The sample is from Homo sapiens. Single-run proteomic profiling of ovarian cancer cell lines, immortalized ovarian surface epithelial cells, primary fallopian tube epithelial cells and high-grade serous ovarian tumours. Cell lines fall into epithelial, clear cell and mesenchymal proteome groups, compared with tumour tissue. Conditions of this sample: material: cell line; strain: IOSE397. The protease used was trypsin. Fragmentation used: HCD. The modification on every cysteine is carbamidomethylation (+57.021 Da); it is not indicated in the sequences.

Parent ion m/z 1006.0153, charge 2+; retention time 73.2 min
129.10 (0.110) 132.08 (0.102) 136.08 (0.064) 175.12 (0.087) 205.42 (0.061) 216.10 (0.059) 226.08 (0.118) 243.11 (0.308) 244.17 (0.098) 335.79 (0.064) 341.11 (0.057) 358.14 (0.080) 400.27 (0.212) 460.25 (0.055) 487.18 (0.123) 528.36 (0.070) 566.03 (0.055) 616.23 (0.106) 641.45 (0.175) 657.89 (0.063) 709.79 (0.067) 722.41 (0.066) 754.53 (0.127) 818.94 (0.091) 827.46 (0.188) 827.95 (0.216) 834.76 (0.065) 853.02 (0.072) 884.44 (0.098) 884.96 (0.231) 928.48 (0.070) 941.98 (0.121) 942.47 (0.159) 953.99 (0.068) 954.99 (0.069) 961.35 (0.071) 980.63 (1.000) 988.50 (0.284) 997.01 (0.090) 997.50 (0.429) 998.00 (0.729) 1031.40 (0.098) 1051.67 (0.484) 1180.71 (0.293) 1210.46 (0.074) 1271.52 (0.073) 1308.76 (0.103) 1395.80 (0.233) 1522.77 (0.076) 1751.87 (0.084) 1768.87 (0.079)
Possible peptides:
- NQDEESQEAPELLKRPK (firm, 99%)
Modifications: none; Calculated mass: 2010.0018 Da; Precursor mass error: +7.1 ppm; Bond coverage: 13 of 16; From protein: ATP-binding cassette sub-family F member 1 (ABCF1, Q8NE71); Protein positions: 590-606; Order not fixed by the main ion series: N1-Q2, P10-E11, P16-K17
Explained peaks:
129.10 (0.110) [y(1)-H2O] 132.08 (0.102) [unassigned] 136.08 (0.064) [unassigned] 175.12 (0.087) [unassigned] 205.42 (0.061) [unassigned] 216.10 (0.059) [internal-SQ] 226.08 (0.118) [b(2)-NH3] 243.11 (0.308) [b(2)] 244.17 (0.098) [y(2)] 335.79 (0.064) [unassigned] 341.11 (0.057) [b(3)-NH3] 358.14 (0.080) [b(3)] 400.27 (0.212) [y(3)] 460.25 (0.055) [unassigned] 487.18 (0.123) [b(4)] 528.36 (0.070) [y(4)] 566.03 (0.055) [unassigned] 616.23 (0.106) [b(5)] 641.45 (0.175) [y(5)] 657.89 (0.063) [unassigned] 709.79 (0.067) [unassigned] 722.41 (0.066) [unassigned] 754.53 (0.127) [y(6)] 818.94 (0.091) [y(14)-NH3 2+] 827.46 (0.188) [y(14) 2+] 827.95 (0.216) [y(14) 2+ isotope] 834.76 (0.065) [unassigned] 853.02 (0.072) [unassigned] 884.44 (0.098) [b(15) 2+] 884.96 (0.231) [y(15) 2+] 928.48 (0.070) [unassigned] 941.98 (0.121) [unassigned] 942.47 (0.159) [unassigned] 953.99 (0.068) [unassigned] 954.99 (0.069) [unassigned] 961.35 (0.071) [unassigned] 980.63 (1.000) [y(8)] 988.50 (0.284) [unassigned] 997.01 (0.090) [prec-H2O 2+] 997.50 (0.429) [prec-NH3 2+] 998.00 (0.729) [prec-NH3 2+ isotope] 1031.40 (0.098) [b(9)] 1051.67 (0.484) [y(9)] 1180.71 (0.293) [y(10)] 1210.46 (0.074) [unassigned] 1271.52 (0.073) [unassigned] 1308.76 (0.103) [y(11)] 1395.80 (0.233) [y(12)] 1522.77 (0.076) [unassigned] 1751.87 (0.084) [y(15)-NH3] 1768.87 (0.079) [unassigned]